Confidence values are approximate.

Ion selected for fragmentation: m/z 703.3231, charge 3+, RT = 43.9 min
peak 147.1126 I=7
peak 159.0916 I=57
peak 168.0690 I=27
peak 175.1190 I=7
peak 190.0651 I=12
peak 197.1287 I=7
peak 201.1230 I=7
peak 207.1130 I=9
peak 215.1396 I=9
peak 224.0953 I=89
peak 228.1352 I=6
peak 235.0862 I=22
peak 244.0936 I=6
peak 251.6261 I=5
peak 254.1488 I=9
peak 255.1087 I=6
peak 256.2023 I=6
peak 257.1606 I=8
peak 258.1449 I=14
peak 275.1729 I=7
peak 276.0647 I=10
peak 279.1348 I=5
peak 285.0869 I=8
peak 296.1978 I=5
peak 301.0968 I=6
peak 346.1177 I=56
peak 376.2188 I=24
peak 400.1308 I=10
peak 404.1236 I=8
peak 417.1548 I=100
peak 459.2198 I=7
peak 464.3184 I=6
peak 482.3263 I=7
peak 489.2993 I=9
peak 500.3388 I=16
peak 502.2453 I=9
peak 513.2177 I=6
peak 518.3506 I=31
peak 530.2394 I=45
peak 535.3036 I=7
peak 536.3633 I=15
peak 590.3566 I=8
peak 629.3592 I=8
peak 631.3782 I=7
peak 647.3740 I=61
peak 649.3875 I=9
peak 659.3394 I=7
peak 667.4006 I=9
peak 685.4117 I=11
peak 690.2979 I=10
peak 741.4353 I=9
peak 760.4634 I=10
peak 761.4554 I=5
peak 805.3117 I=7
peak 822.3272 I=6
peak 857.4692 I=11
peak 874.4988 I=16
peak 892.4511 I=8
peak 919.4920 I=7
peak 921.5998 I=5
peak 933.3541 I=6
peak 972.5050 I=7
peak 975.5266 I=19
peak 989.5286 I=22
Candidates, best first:
  [Carbamidomethyl]-C[Carbamidomethyl]QAIC[Carbamidomethyl]DQWDNLGTLTQK: more likely than not, 75%
Peak identities:
mz,ion
147.1126,y1
159.0916,imm(W)
190.0651,a1
197.1287,TL-H2O internal
215.1396,TL internal
228.1352,NL internal
244.0936,DQ internal
257.1606,y2-H2O
258.1449,y2-NH3
275.1729,y2
276.0647,C[Carbamidomethyl]D internal
346.1177,b2
376.2188,y3
400.1308,b3-NH3
404.1236,C[Carbamidomethyl]DQ internal
417.1548,b3
489.2993,y4
502.2453,a4
513.2177,b4-NH3
530.2394,b4
590.3566,y5
629.3592,y6-H2O
647.3740,y6
760.4634,y7
857.4692,y8-NH3
874.4988,y8
933.3541,b7
972.5050,y9-NH3
989.5286,y9

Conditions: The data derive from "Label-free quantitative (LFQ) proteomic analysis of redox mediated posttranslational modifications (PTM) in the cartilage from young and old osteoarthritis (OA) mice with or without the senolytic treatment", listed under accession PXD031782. Source species: Mus musculus. Sample conditions: strain: C57BL/6; material: knee joint cartilage; health: osteoarthritis (anterior cruciate ligament transection). enzyme=trypsin. MS used: Q Exactive HF.